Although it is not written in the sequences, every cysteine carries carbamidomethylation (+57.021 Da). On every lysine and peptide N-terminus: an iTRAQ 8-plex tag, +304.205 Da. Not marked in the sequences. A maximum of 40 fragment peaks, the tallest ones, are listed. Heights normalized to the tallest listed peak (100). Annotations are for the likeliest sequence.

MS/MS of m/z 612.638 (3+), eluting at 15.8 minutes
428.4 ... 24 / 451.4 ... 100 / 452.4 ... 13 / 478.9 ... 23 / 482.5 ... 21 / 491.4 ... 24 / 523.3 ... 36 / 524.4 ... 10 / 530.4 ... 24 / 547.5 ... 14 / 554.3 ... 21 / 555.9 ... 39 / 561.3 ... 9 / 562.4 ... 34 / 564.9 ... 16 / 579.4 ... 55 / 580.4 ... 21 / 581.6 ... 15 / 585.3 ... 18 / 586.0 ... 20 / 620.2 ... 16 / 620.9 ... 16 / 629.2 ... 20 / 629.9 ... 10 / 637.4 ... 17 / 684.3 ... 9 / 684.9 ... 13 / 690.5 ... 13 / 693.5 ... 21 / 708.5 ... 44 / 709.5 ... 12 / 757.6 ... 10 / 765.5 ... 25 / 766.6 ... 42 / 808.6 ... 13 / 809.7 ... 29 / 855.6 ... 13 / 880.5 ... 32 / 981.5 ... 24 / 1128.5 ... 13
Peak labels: 428.4: y4²⁺; 451.4: y1; 452.4: y1+i; 478.9: y5²⁺; 482.5: b5-H2O²⁺; 491.4: b5²⁺; 523.3: b1; 524.4: b1+i; 555.9: b6-H2O²⁺; 562.4: y2-NH3; 564.9: b6²⁺; 579.4: y2; 580.4: y2+i; 629.2: b7²⁺; 637.4: b2; 690.5: y3-H2O; 693.5: b8²⁺; 708.5: y3; 709.5: y3+i; 765.5: b3; 855.6: y4; 880.5: b4; 981.5: b5; 1128.5: b6
Candidate: W(diox)NQDTM(ox)EQK - 90%
PTMs: dioxidation on W1 and oxidation on M6
Chemical formula: C63[13C]14H122N20[15N]2O27S
Share of listed intensity explained: 70%
Bonds covered: 8 of 8
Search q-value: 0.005
Observed mass: 1834.892 Da

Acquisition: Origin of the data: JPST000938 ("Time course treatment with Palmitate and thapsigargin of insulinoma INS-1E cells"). The specimen is from Rattus rattus. Sample conditions: material: INS-1E insulinoma cells; strain: INS-1E. Enzyme used for proteolysis: trypsin. Fragmentation by CID; spectra measured on LTQ Orbitrap Velos. Fragment tolerance: 0.5 m/z.